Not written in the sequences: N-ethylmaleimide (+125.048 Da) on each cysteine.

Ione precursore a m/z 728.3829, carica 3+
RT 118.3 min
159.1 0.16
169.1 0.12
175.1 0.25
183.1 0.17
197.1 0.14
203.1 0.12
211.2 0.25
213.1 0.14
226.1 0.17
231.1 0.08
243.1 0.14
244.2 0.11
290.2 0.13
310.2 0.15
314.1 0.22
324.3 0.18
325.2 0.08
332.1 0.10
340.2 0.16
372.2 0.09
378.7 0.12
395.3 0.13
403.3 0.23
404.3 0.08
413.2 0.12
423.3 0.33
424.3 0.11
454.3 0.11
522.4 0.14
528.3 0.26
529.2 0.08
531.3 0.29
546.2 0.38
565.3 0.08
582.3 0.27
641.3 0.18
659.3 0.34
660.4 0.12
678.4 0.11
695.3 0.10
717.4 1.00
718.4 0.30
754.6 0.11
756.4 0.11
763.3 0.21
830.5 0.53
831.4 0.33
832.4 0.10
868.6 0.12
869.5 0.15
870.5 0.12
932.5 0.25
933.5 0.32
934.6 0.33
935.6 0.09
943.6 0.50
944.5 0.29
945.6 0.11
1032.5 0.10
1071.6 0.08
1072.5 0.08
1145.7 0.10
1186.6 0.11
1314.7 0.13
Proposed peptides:
1) [Acetyl]-TSTVDLPIENQLLWQIDR - 0.85
2) something unlisted - 0.15
Formula: C97H155N25O32
Taxon: Homo sapiens
Precursor neutral mass: 2182.127 Da
Explained peaks:
mz,ion
175.1,y1+
290.2,y2+
403.3,y3+
531.3,y4+
717.4,y5+
830.5,y6+
943.6,y7+
1071.6,y8+
1314.7,y10+
231.1,b2+
332.1,b3+
546.2,b5+
659.3,b6+
756.4,b7+
869.5,b8+
213.1,b2-H2O+
314.1,b3-H2O+
413.2,b4-H2O+
528.3,b5-H2O+
641.3,b6-H2O+
203.1,a2+
159.1,immonium W
404.3,y3+ isotope
529.2,b5-H2O+ isotope
660.4,b6+ isotope
718.4,y5+ isotope
831.4,y6+ isotope
944.5,y7+ isotope

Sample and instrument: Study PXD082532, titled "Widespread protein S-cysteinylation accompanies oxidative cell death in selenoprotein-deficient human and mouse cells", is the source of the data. Organisms in this study: Homo sapiens and Mus musculus. In situ TCA precipitation, lysis with NEM thiol blocking, acetone re-precipitation, in-gel trypsin digestion; C18 nanoLC 130-min gradient, Orbitrap Fusion Lumos with FAIMS (-40/-55/-70 V), DDA with HCD and ion-trap MS2. Proteins were subjected to digestion with trypsin. The spectra come from Orbitrap Fusion Lumos, and fragmentation was by HCD. The fragment scans are low resolution (about ±0.5 m/z).